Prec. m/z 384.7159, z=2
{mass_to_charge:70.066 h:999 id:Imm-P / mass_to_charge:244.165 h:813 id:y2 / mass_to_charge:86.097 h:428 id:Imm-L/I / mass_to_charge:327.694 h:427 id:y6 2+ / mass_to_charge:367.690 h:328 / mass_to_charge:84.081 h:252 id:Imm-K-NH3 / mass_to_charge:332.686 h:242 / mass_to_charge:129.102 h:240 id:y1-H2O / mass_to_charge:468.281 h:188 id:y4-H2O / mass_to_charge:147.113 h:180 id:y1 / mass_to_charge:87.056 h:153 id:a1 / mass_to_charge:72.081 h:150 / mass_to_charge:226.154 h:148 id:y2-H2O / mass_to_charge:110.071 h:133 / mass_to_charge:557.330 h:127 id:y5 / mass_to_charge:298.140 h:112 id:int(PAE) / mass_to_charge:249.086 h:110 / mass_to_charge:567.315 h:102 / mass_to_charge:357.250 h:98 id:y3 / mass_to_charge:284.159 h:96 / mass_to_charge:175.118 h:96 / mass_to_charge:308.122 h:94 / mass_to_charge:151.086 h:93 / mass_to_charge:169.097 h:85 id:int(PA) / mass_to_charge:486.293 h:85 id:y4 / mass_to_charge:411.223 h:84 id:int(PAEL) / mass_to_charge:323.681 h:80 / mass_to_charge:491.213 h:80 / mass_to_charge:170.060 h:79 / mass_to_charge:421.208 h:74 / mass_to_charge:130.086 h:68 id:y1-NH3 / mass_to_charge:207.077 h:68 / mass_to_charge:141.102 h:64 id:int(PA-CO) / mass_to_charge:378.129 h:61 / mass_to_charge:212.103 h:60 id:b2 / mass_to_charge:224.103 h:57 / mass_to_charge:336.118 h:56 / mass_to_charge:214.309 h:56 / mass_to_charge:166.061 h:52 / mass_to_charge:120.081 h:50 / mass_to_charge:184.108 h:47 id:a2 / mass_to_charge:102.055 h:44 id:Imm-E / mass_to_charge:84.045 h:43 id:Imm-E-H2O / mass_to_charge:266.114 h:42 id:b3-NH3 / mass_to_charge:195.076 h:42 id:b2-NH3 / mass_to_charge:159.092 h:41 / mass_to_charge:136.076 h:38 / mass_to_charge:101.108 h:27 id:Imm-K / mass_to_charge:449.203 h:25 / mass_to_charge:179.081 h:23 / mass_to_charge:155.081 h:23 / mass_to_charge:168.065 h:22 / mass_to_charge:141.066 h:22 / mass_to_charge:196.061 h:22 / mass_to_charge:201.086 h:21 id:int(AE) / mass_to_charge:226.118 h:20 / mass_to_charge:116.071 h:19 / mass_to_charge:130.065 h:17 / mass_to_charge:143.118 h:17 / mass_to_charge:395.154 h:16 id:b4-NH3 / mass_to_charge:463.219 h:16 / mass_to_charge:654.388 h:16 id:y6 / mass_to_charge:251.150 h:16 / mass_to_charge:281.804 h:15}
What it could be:
  NPAELPK - confident
Mods: none
Calculated mass: 767.4178 Da
Mass error: -0.7 ppm
Matched intensity: 66%
Bond coverage: 6 of 6
From protein: Tr-type G domain-containing protein (DPMN_107685, A0A9D4K7C8)
Position in protein: 507-513
Organism: Dreissena polymorpha

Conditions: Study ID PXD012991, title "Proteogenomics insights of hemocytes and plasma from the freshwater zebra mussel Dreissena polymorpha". The sample was obtained from Dreissena polymorpha. Proteins were cut into peptides with trypsin. The mass spectrometer was Q Exactive.